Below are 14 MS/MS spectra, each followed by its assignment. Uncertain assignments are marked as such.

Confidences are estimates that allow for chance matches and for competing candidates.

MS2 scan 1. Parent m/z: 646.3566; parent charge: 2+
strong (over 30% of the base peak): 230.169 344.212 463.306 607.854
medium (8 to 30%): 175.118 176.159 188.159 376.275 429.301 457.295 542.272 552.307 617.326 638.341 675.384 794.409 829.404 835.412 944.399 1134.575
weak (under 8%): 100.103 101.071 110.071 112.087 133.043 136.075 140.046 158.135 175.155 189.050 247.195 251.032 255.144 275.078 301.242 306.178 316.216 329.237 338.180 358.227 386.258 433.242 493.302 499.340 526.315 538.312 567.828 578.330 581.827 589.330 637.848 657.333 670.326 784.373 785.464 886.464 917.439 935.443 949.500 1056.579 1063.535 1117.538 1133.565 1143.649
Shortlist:
1) [TMT6plex]-NLC[Carbamidomethyl]PDSK[TMT6plex], 90%
Modifications: a TMT 6/10/11-plex tag on the N-terminus, carbamidomethylation on C3 and a TMT 6/10/11-plex tag on K7
Ions assigned: 230.17 is intact tag; 463.31 is y2; 344.21 is b1; 675.38 is y4; 617.33 is b3; 457.30 is b2; 376.28 is y1; 429.30 is a2; 835.41 is y5; 829.40 is b5; 589.33 is a3; 133.04 is imm. C(cam); 316.22 is a1; 637.85 is parent-NH3(2+); 578.33 is y3

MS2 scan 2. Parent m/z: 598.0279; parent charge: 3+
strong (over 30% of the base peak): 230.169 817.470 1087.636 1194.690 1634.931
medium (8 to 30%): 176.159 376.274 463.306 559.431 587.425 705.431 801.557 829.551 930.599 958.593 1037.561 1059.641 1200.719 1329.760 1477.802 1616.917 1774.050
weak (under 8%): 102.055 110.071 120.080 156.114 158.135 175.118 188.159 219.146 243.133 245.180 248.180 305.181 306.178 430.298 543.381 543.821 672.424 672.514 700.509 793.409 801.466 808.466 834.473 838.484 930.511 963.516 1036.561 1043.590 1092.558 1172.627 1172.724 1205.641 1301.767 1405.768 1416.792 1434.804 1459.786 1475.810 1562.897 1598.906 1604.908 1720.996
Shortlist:
1) [TMT6plex]-K[TMT6plex]EIEELESK[TMT6plex], 80%
2) [TMT6plex]-K[TMT6plex]IEEELESK[TMT6plex], 15%
Two adjacent residues could be the other way round.
Ions assigned (top candidate): 1087.64 is b5; 230.17 is intact tag; 463.31 is y2; 958.59 is b4; 1329.76 is b7; 829.55 is b3; 1059.64 is a5; 1200.72 is b6; 705.43 is y4; 587.43 is b1; 930.60 is a4; 376.27 is y1; 801.56 is a3; 559.43 is a1; 834.47 is y5; 963.52 is y6; 1172.72 is a6; 1205.64 is y8; 1416.79 is b8; 1301.77 is a7; 102.06 is imm. E

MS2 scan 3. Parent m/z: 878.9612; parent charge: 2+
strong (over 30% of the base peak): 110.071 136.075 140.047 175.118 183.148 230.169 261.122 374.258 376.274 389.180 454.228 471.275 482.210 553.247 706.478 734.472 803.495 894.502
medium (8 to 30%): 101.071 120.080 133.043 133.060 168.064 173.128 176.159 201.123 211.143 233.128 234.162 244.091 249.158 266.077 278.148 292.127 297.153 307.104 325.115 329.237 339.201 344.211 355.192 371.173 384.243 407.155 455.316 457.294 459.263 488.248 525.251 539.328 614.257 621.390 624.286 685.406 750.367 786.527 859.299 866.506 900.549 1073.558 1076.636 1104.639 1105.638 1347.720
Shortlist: no confident match

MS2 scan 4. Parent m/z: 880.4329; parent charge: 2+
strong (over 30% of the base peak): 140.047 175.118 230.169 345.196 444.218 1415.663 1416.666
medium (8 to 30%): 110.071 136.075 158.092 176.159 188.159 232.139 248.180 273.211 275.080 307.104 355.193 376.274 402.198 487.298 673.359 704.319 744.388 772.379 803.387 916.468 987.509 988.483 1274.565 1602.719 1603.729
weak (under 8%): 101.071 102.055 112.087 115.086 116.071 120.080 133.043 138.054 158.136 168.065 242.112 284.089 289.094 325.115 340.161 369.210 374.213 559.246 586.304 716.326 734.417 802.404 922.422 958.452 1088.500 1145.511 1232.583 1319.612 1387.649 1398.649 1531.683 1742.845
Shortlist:
1) [TMT6plex]-DPSGWWEGELQAR, 98%
Modifications: a TMT 6/10/11-plex tag on the N-terminus
Ions assigned: 345.20 is b1; 230.17 is intact tag; 175.12 is y1; 1415.66 is y12; 487.30 is y4; 673.36 is y6; 772.38 is b5; 158.09 is y1-NH3; 744.39 is a5; 988.48 is y8; 101.07 is imm. Q; 102.06 is imm. E; 242.11 is int(PSG); 1398.65 is y12-NH3; 374.21 is y3; 586.30 is b4; 802.40 is y7; 112.09 is imm. R-NH3; 958.45 is b6

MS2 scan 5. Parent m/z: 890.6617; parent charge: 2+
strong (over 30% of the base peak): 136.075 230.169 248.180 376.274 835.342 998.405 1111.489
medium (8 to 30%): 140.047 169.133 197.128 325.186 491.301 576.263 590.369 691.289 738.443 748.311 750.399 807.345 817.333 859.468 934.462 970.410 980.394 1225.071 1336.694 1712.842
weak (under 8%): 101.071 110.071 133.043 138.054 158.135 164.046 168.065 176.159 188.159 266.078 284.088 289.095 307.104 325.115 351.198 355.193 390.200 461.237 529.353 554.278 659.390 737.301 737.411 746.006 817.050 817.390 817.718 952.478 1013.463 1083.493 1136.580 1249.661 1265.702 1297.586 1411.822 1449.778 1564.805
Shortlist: unassigned

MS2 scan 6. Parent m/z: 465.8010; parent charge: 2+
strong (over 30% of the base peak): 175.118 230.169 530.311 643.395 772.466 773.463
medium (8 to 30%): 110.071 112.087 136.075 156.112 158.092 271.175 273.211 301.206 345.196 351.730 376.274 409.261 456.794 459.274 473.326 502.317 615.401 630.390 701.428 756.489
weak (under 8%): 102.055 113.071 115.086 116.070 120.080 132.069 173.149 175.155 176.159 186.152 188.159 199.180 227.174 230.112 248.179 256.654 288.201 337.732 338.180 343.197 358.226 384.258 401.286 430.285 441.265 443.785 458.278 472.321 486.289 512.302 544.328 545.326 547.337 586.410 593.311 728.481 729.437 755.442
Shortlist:
1) [TMT6plex]-AGTAILR, 85%
Modifications: a TMT 6/10/11-plex tag on the N-terminus
Ions assigned: 175.12 is y1; 530.31 is b4; 643.40 is b5; 230.17 is intact tag; 271.18 is y2-NH3; 158.09 is y1-NH3; 459.27 is b3; 615.40 is a5; 630.39 is y6; 112.09 is imm. R-NH3; 502.32 is a4; 301.21 is b1; 273.21 is a1; 456.79 is parent-H2O(2+); 288.20 is y2; 512.30 is b4-H2O; 472.32 is y4; 358.23 is b2; 441.27 is b3-H2O; 230.11 is int(GTA); 343.20 is int(GTAI); 227.17 is int(IL); 384.26 is y3-NH3; 199.18 is int(IL-CO); 401.29 is y3

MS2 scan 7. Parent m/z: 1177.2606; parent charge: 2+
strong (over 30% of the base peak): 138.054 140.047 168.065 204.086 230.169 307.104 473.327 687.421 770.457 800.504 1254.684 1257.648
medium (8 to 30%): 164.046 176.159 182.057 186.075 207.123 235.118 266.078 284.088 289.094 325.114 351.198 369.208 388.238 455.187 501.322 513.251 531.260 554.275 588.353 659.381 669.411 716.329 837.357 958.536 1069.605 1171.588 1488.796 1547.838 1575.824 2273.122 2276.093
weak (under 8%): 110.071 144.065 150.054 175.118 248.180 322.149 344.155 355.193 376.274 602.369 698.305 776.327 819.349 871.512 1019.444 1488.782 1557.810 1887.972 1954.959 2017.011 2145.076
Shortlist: unassigned

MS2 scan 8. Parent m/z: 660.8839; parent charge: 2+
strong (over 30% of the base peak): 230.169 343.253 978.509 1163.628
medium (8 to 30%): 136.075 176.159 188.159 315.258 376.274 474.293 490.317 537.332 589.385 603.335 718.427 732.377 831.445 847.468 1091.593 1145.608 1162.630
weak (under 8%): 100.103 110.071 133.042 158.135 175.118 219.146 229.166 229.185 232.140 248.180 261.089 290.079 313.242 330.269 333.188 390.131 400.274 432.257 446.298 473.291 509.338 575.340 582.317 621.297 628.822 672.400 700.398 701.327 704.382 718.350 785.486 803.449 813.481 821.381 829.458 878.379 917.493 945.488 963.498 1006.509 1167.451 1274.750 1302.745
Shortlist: unassigned

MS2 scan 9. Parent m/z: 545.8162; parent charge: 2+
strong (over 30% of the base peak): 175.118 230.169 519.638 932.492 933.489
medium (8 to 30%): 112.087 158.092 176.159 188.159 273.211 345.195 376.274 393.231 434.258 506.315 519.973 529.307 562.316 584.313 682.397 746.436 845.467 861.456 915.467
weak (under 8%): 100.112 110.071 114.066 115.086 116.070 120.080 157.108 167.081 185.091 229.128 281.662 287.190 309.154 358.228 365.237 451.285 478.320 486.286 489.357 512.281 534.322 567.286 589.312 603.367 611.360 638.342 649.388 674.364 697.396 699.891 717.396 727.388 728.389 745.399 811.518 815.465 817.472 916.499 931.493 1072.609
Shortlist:
1) [TMT6plex]-GFQPSVAR, 65%
Ions assigned: 230.17 is intact tag; 175.12 is y1; 562.32 is b3; 158.09 is y1-NH3; 529.31 is y5; 112.09 is imm. R-NH3; 434.26 is b2; 845.47 is b6; 817.47 is a6; 728.39 is b5-H2O; 229.13 is y2-NH3; 287.19 is b1; 512.28 is y5-NH3; 534.32 is a3; 916.50 is b7; 120.08 is imm. F; 157.11 is y1-H2O

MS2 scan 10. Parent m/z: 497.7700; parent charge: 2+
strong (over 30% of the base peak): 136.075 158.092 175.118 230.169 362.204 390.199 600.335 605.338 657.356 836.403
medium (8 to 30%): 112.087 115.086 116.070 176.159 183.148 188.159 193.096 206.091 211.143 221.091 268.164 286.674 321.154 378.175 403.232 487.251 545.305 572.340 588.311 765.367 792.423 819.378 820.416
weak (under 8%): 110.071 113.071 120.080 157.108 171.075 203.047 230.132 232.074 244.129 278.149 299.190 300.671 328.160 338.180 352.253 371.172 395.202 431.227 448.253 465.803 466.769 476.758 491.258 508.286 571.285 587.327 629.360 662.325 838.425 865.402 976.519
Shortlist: no peptide assigned

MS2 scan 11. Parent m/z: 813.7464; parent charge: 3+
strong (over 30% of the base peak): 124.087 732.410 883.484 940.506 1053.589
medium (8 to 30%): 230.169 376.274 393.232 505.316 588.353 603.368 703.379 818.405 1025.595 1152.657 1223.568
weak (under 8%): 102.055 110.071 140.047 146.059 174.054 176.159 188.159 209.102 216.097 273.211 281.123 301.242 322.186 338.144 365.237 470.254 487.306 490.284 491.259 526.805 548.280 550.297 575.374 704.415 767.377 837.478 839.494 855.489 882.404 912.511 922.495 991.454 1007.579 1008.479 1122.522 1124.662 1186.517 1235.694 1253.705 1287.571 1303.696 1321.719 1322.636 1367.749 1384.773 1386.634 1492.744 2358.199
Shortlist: unassigned

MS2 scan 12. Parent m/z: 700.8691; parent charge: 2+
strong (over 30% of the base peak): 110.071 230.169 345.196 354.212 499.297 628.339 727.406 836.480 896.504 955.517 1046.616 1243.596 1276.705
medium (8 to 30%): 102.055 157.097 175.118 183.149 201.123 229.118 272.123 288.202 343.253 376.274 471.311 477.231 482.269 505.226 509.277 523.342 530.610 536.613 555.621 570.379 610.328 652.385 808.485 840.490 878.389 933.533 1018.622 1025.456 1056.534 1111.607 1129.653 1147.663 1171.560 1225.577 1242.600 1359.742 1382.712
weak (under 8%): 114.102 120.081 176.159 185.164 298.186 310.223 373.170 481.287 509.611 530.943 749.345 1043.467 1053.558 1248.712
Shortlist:
1) [TMT6plex]-DTSSEEFK[TMT6plex], 35%
Ions assigned: 230.17 is intact tag; 345.20 is b1; 1056.53 is y7; 878.39 is b6; 376.27 is y1; 523.34 is y2; 1025.46 is b7; 102.06 is imm. E; 652.39 is y3; 120.08 is imm. F; 749.35 is b5

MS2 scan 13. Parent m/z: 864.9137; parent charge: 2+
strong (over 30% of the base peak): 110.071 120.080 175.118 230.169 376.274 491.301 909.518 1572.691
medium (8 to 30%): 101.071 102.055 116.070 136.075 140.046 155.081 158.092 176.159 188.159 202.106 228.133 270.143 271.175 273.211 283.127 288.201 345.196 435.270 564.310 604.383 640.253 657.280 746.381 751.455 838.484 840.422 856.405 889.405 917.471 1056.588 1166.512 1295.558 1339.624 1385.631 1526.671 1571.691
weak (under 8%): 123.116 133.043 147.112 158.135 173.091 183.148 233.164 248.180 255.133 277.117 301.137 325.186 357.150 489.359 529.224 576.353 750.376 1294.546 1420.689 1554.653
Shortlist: unidentified

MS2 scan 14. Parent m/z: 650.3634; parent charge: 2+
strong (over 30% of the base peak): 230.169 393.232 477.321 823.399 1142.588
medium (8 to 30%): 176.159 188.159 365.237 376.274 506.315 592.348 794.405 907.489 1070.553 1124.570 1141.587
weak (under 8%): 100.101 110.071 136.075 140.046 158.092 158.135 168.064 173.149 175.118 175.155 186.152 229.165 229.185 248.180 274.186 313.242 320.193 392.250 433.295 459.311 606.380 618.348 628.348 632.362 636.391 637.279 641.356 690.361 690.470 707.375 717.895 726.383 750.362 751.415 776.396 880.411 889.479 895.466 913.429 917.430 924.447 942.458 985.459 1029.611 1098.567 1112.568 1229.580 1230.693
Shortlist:
1) [TMT6plex]-YISDDTK[TMT6plex], 95%
Modifications: a TMT 6/10/11-plex tag on the N-terminus and a TMT 6/10/11-plex tag on K7
Ions assigned: 230.17 is intact tag; 477.32 is y2; 393.23 is b1; 823.40 is b5; 794.41 is y5; 907.49 is y6; 592.35 is y3; 365.24 is a1; 506.32 is b2; 376.27 is y1; 707.38 is y4; 641.36 is parent-H2O(2+); 924.45 is b6; 889.48 is y6-H2O; 136.08 is imm. Y; 776.40 is y5-H2O; 690.36 is b4-H2O; 459.31 is y2-H2O

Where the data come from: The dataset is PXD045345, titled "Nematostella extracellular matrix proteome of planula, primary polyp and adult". organism=Nematostella vectensis. Cleaved with trypsin. Data were collected on Q Exactive.